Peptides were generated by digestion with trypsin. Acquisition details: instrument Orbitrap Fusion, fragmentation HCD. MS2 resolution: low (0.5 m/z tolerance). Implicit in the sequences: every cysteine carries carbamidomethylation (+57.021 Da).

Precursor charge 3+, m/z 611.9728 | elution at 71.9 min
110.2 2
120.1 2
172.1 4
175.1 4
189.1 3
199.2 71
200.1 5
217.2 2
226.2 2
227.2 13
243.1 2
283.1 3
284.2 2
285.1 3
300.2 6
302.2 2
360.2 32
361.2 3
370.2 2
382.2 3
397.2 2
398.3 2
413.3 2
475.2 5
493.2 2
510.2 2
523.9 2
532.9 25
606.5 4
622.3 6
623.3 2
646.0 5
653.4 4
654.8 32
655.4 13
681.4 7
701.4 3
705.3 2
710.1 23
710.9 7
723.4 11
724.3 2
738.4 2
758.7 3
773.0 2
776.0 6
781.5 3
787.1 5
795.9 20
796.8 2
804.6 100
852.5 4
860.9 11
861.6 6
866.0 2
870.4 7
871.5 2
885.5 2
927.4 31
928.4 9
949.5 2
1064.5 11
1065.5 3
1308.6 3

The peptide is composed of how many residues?
Residue count: 16.

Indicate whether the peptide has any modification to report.
The answer is no.

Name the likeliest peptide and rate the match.
LIGNQPFHGFTFDGQR (99%)

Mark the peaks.
mz,ion
804.6,y14++
199.2,a2+
654.8,y11++
360.2,y3+
927.4,y8+
532.9,y9++
710.1,y12-H2O++
227.2,b2+
1064.5,y9+
723.4,y6+
860.9,y15++
928.4,y8+ 13C
870.4,y7+
776.0,y13++
622.3,y5+
646.0,y11-H2O++
475.2,y4+
175.1,y1+
1065.5,y9+ 13C
1308.6,y11+
361.2,y3+ 13C
285.1,y2-H2O+
284.2,b3+
523.9,y9-H2O++
724.3,y6+ 13C
871.5,y7+ 13C
120.1,imm(F)

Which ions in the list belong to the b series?
b2 and b3.

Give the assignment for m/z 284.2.
m/z 284.2 is b3+: the first 3 residues (LIG), charge 1+.

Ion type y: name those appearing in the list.
y1, y3, y4, y5, y6, y7, y8, y9, y11, y13, y14 and y15.

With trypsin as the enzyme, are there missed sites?
There are none.